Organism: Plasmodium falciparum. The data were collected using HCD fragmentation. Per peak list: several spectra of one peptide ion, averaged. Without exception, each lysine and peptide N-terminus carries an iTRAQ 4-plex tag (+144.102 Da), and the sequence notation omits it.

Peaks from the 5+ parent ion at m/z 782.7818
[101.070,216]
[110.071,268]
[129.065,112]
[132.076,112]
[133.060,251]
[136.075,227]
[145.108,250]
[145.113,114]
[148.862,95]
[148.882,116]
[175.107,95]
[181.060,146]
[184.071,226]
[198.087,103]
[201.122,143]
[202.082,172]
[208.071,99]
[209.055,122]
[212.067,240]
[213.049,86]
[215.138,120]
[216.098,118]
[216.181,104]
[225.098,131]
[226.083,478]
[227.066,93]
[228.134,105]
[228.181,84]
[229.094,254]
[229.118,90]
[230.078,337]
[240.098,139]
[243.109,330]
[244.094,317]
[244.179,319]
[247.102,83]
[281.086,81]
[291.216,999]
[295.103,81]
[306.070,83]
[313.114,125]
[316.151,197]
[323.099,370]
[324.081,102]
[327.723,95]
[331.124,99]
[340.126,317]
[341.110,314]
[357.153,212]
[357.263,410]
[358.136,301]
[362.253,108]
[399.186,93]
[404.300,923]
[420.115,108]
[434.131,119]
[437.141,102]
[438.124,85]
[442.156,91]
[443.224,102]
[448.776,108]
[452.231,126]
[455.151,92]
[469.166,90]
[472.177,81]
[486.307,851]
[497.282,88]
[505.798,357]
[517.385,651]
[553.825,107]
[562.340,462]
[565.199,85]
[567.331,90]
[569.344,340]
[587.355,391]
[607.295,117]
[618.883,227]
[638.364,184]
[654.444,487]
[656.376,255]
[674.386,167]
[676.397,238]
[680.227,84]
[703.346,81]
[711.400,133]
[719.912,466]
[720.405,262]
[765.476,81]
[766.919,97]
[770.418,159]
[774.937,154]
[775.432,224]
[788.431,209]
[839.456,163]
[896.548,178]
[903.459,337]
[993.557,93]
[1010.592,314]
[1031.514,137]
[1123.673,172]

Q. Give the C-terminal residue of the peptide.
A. Lysine (K).

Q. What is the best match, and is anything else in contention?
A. VIETSNDQNQNNQNDQNDQQSDILNNQHLLK (very strong, 99%)

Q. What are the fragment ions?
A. y1 291.216, y2 404.300, y3 517.385, y4 654.444, y4^2+ 327.723, y6 896.548, y6^2+ 448.776, y7 1010.592, y7^2+ 505.798, y8 1123.673, y8^2+ 562.340, y9^2+ 618.883, y10^2+ 676.397, y11^2+ 719.912, b1 244.179, b2 357.263, b3 486.307, b4 587.355, b5 674.386, b6 788.431, b7 903.459, b8 1031.514, y5-17 765.476, y7-17 993.557, y7-17^2+ 497.282, y8-17^2+ 553.825, y11-17^2+ 711.400, y12-18^2+ 774.937, y12-17^2+ 775.432, y13-17^2+ 839.456, b4-18 569.344, b5-18 656.376, b6-18 770.418, a1 216.181, int SN-18 184.071, int QS-18 198.087, int DI-28 201.122, int SN 202.082, int QS 216.098, int LN 228.134, int NN 229.094, int DI 229.118, int ND 230.078, int QN 243.109, int DQ 244.094, int QSD-18 313.114, int SDI 316.151, int QSD 331.124, int NQN 357.153, int NDQ 358.136, int NDQN 472.177, immonium Q 101.070, immonium H 110.071, whole tag 145.108, y11^2+ isotope 720.405

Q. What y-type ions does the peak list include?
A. y1, y2, y3, y4, y6, y7, y8, y9, y10 and y11.

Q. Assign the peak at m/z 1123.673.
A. m/z 1123.673 represents y8, namely the last 8 residues (LNNQHLLK), charge 1+.

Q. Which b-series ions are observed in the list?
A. b1, b2, b3, b4, b5, b6, b7 and b8.